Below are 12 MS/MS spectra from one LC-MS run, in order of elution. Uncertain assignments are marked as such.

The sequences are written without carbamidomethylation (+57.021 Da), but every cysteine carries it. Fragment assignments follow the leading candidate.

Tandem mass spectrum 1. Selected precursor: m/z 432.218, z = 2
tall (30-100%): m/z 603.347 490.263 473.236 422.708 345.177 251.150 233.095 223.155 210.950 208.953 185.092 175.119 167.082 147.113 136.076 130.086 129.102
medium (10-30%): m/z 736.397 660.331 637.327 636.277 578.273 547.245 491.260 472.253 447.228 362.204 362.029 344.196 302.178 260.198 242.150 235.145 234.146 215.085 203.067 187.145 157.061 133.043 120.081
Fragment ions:
147.113	y1
234.146	y2
362.204	y3
490.263	y4
603.347	y5
302.178	y5++
129.102	y1-H2O
130.086	y1-NH3
344.196	y3-H2O
345.177	y3-NH3
472.253	y4-H2O
473.236	y4-NH3
233.095	a2
Candidate: EMLQQSK
Reliability: highly likely
Lower-ranked matches: n/a
Calculated monoisotopic mass: 862.4219 Da; Stretches of unproven order: E1-M2

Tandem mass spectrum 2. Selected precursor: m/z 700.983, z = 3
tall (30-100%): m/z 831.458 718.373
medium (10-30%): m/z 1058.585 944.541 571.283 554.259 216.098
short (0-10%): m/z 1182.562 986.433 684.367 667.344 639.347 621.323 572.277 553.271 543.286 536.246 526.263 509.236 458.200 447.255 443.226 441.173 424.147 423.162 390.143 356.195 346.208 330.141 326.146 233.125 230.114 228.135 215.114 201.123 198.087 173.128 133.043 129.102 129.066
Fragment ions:
458.200	y8++
986.433	y9
1182.562	y11
201.123	b2
215.114	y2-NH3
173.128	a2
Candidate: TVTGMGEENPVADNSTHEGR
Reliability: about even
Lower-ranked matches: n/a

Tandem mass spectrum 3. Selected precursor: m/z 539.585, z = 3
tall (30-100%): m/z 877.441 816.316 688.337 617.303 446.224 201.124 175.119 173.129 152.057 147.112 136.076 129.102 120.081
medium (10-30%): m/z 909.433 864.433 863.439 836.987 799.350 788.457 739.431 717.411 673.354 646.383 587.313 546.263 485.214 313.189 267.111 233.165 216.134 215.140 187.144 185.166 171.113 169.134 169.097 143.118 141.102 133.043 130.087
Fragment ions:
175.119	y1
546.263	y4
617.303	y5
267.111	b2
485.214	b4
799.350	b7
120.081	imm(F)
Candidate: HEAFQADISAQQDR via the M+1 peak
Reliability: more likely than not
Lower-ranked matches: n/a

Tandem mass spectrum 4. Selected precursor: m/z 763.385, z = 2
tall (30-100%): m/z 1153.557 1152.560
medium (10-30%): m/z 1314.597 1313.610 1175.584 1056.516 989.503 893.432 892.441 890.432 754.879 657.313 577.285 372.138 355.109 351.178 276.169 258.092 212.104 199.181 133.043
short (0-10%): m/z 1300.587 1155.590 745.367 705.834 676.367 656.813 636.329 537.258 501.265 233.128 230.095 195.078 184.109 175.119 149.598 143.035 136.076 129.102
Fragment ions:
175.119	y1
890.432	y9
989.503	y10
1175.584	y11
351.178	b3
537.258	b4
636.329	b5
754.879	precursor-NH3++
Candidate: VNHWVGQGASLSDR
Reliability: highly likely
Lower-ranked matches: n/a
Calculated monoisotopic mass: 1524.7433 Da; Stretches of unproven order: V1-H3, G6-D13

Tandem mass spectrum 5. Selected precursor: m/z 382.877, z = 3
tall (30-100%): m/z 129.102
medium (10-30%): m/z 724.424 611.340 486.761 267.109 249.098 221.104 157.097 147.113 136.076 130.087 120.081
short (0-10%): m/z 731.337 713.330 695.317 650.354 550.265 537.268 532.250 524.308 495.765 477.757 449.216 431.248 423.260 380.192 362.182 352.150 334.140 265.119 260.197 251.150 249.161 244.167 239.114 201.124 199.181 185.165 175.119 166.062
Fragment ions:
147.113	y1
260.197	y2
423.260	y3
524.308	y4
611.340	y5
724.424	y6
431.248	y7++
495.765	y8++
157.097	b2
130.087	y1-NH3
486.761	y8-H2O++
129.102	a2
201.124	int. LS
239.114	int. EH-CO
249.098	int. EH-H2O
251.150	int. HL
265.119	int. TY
267.109	int. EH
334.140	int. STY-H2O
352.150	int. STY
362.182	int. EHL-H2O
380.192	int. EHL
136.076	imm(Y)
Candidate: GVEHLSTYLK
Reliability: almost certain
Lower-ranked matches: n/a
Calculated monoisotopic mass: 1145.6081 Da; Stretches of unproven order: G1-V2

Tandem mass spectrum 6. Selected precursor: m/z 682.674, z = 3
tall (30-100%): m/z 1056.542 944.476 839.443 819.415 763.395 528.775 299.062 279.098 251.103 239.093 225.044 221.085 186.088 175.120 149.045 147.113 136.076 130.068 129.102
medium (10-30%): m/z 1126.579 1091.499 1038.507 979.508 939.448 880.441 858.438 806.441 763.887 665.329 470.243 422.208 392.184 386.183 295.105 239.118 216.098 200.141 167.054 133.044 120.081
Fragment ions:
147.113	y1
858.438	y8
1056.542	y10
528.775	y10++
763.395	y15++
279.098	b2
392.184	b3
129.102	y1-H2O
251.103	a2
136.076	imm(Y)
Candidate: DYLQGQIGNPTGEDAPNKK via the M+1 peak
Reliability: highly likely
Lower-ranked matches: n/a
Calculated monoisotopic mass: 2043.9861 Da; Stretches of unproven order: D1-Y2, G5-N9, P10-T11, G12-K18

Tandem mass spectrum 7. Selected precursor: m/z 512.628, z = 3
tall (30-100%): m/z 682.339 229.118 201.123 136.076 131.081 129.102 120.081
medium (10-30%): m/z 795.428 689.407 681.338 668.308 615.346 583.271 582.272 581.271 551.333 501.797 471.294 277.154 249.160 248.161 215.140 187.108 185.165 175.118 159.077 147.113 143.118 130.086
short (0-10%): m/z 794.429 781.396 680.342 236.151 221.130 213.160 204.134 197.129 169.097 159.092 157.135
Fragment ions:
147.113	y1
248.161	y2
501.797	y9++
551.333	y10++
689.407	y12++
159.077	b2
129.102	y1-H2O
130.086	y1-NH3
131.081	a2
136.076	imm(Y)
Candidate: SAYLVADKVEVITK
Reliability: highly likely
Lower-ranked matches: n/a
Calculated monoisotopic mass: 1534.8607 Da; Stretches of unproven order: S1-A2, Y3-L4, A6-I12

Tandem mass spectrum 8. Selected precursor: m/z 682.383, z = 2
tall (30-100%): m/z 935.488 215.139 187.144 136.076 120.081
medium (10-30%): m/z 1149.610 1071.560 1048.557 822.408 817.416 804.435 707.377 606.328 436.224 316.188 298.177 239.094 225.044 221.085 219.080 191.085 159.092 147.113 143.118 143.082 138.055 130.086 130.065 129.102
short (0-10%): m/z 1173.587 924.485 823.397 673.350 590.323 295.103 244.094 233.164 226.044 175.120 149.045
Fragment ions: none made
Candidate: none found

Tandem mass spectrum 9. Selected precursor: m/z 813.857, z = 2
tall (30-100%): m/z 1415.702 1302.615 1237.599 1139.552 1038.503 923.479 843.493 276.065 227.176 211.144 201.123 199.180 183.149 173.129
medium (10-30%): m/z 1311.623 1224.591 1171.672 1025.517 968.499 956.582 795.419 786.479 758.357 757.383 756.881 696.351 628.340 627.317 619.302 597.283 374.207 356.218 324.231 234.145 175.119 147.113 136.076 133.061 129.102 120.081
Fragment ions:
147.113	y1
234.145	y2
627.317	y5
758.357	y6
968.499	y8
1025.517	y9
1237.599	y11
619.302	y11++
129.102	y1-H2O
136.076	imm(Y)
Candidate: NCDPN[Deamidated]GPLMMYVSK
Reliability: more likely than not
Lower-ranked matches: N[Deamidated]CDPNGPLMMYVSK, less likely

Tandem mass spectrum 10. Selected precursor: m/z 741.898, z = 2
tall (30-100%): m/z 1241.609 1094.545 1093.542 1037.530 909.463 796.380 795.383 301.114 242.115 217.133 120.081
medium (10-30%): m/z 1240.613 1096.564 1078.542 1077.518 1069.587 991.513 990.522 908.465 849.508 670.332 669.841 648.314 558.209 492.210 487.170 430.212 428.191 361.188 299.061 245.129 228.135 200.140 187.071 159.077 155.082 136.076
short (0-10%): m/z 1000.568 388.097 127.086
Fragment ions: none made
Candidate: none found

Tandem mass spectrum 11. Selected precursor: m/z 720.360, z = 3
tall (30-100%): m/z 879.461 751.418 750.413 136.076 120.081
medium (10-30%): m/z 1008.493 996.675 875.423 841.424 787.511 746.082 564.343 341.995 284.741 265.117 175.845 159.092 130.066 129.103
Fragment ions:
564.343	y4
750.413	y6
879.461	y7
1008.493	y8
841.424	b8
120.081	imm(F)
136.076	imm(Y)
Candidate: IADVLEEAFYEEGEYIIR
Reliability: highly likely
Lower-ranked matches: n/a
Calculated monoisotopic mass: 2158.0470 Da; Stretches of unproven order: I1-A8, F9-Y10, G13-E14, Y15-R18

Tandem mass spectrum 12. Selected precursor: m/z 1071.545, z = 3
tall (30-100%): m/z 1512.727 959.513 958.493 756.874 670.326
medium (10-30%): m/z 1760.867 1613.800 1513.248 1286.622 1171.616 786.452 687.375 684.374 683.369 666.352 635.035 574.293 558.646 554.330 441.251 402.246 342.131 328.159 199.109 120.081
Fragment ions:
402.246	y3
574.293	y5
687.375	y6
786.452	y7
958.493	y9
1171.616	y11
1286.622	y12
1512.727	y14
756.874	y14++
1613.800	y15
1760.867	y16
328.159	b4
441.251	b5
554.330	b6
683.369	b7
666.352	b7-NH3
199.109	int. TP
342.131	int. PED
670.326	int. PIMNVD
120.081	imm(F)
684.374	b7 isotope
Candidate: AGAQLLEPIMNVDVFTPEDNVGDVIGDLNR via the M+1 peak
Reliability: more likely than not
Lower-ranked matches: AGAQLLEPIMN[Deamidated]VDVFTPEDNVGDVIGDLNR, less likely
Either deamidation, or the instrument picked a heavier isotope.

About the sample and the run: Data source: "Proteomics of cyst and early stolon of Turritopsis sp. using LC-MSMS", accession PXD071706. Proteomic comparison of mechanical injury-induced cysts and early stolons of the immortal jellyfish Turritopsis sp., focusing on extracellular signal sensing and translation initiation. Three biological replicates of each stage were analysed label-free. Recorded for this sample: organism: Turritopsis sp; material: early stolon; treatment: mechanical injury. The protease here was trypsin. For these measurements the instrument was LTQ Orbitrap and fragmentation was done by HCD.